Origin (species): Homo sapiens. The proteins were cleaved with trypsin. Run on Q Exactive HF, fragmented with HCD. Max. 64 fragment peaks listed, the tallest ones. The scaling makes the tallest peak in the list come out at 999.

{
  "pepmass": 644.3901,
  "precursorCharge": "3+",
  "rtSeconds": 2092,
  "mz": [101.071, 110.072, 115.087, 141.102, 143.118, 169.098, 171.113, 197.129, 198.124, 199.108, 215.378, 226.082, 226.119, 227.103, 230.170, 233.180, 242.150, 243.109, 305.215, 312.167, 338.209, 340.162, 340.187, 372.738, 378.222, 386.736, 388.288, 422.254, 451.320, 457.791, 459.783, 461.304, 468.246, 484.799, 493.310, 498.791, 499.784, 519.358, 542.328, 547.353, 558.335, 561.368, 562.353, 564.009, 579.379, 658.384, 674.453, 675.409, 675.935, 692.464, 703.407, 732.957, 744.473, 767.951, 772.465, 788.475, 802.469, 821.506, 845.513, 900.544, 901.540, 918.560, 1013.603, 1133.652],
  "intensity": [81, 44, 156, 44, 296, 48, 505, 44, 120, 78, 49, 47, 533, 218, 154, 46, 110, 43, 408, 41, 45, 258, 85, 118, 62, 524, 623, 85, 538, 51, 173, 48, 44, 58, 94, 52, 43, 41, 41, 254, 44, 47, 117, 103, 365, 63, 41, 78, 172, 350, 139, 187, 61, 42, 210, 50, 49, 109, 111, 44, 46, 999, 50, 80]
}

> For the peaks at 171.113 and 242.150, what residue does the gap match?
Gap of 71.037 observed, consistent with residue mass 71.037 for alanine (A).

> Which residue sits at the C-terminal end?
K = lysine.

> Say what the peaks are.
m/z 451.32: y1 +K[TMTpro]
m/z 579.38: y2 +Q
m/z 692.46: y3 +L
m/z 821.51: y4 +E
m/z 918.56: y5 +P
m/z 459.78: y5^2
m/z 675.94: y6^2 +K[TMTpro]
m/z 732.96: y7^2 +N
m/z 845.51: y9^2 +PQ
m/z 564.01: y9^3
m/z 171.11: b2 +GL
m/z 242.15: b3 +A
m/z 1013.60: b7
m/z 561.37: y2-H2O
m/z 562.35: y2-NH3
m/z 674.45: y3-H2O
m/z 900.54: y5-H2O
m/z 901.54: y5-NH3
m/z 788.48: y8-NH3^2
m/z 498.79: b7-NH3^2
m/z 143.12: a2
m/z 141.10: int(AP-CO)
m/z 169.10: int(AP)
m/z 198.12: int(PQ-CO)
m/z 199.11: int(PE-CO)
m/z 226.12: int(PQ)
m/z 227.10: int(PE)
m/z 243.11: int(QN)
m/z 340.16: int(PQN)
m/z 340.19: int(PEL)
m/z 468.25: int(PELQ)
m/z 519.36: int(NK[TMTpro]-CO)
m/z 547.35: int(NK[TMTpro])
m/z 675.41: int(QNK[TMTpro])
m/z 772.47: int(PQNK[TMTpro])
m/z 101.07: imm. Q
m/z 305.22: cleaved tag

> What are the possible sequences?
GLAPQNK[TMTpro]PELQK[TMTpro] - 99%